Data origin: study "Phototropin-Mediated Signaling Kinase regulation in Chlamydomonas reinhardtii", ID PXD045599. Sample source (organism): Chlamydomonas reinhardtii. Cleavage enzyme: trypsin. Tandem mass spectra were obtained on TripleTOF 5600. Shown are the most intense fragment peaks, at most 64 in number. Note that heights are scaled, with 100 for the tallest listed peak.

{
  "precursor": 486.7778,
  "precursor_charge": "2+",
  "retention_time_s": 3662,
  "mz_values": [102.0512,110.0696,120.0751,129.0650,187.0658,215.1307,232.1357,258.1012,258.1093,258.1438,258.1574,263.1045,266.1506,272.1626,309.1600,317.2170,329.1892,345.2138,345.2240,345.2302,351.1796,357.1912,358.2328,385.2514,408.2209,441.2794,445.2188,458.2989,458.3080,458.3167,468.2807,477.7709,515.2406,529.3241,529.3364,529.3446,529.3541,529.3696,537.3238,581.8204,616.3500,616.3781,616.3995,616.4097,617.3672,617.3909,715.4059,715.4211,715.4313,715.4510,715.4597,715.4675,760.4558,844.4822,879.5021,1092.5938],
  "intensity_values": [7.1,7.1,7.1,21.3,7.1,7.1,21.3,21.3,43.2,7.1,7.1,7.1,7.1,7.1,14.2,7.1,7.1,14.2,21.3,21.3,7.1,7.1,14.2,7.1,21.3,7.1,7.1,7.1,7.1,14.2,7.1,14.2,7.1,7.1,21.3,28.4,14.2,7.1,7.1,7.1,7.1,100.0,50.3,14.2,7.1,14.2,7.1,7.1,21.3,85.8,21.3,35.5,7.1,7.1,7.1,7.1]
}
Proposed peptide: GAEVSALLGR
Est. probability: 99%
Error: +1.1 ppm
Share of listed intensity explained: 42%
Observed mass: 971.541 Da
Termini: one end was not made by the enzyme
Residues the ladder does not order: G1-A2, L8-R10
Fragment ions:
m/z 345.2240: y3
m/z 458.3080: y4
m/z 529.3446: y5
m/z 616.3781: y6
m/z 715.4510: y7
m/z 358.2328: y7²⁺
m/z 844.4822: y8
m/z 129.0650: b2
m/z 258.1093: b3
m/z 515.2406: b6
m/z 441.2794: y4-NH3
m/z 477.7709: p-H2O²⁺
m/z 258.1438: internal VSA
m/z 272.1626: internal SAL